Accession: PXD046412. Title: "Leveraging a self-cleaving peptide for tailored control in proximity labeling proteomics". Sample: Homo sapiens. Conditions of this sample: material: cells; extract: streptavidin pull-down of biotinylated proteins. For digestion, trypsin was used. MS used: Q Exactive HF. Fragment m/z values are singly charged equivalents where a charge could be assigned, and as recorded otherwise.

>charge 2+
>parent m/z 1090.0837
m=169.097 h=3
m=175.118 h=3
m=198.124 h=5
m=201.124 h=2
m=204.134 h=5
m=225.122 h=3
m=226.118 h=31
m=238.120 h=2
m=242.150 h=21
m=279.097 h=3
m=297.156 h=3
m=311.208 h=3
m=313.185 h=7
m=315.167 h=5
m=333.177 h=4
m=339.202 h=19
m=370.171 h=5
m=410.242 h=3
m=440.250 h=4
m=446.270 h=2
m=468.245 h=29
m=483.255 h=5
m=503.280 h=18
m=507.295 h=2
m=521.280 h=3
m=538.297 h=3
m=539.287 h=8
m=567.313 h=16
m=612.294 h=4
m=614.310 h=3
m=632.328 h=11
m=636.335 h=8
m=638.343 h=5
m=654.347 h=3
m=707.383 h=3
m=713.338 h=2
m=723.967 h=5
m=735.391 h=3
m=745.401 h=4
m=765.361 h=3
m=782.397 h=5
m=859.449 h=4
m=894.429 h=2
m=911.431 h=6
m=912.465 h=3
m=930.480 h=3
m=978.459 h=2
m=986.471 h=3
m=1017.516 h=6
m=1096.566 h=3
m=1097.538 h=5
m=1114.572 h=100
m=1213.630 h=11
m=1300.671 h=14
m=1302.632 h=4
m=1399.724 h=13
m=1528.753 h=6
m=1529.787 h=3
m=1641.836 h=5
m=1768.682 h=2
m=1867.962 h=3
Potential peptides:
#1 IQAPQLEVSVPSANIEGLEGK | very high
PTMs: none; Chemical formula: C95H159N25O33; Monoisotopic mass: 2178.1532 Da; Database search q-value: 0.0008; From protein: Neuroblast differentiation-associated protein AHNAK (AHNAK, Q09666); Measured neutral mass: 2178.153 Da; Cleavage: one end was not made by the enzyme; Residues whose order the peaks leave open: I1-Q2, L6-E7, G17-L18, G20-K21
Ion assignments: 1114.572: y11, 226.118: PQ internal, 468.245: PQLE internal, 242.150: b2, 339.202: PQL internal, 503.280: y5, 567.313: PQLEV internal, 1300.671: y13, 1399.724: y14, 1213.630: y12, 632.328: y6, 313.185: b3, 1017.516: y10, 198.124: PQ-CO internal, 370.171: PSAN internal, 204.134: y2, 483.255: PSANI internal, 1097.538: y11-NH3, 315.167: y3-H2O, 612.294: PSANIE internal, 333.177: y3, 859.449: y8, 745.401: y7, 410.242: b4, 169.097: AP internal, 614.310: y6-H2O, 930.480: y9, 297.156: QAP internal, 1096.566: y11-H2O, 912.465: y9-H2O, 538.297: b5, 654.347: PQLEVS internal, 225.122: b2-NH3, 521.280: b5-NH3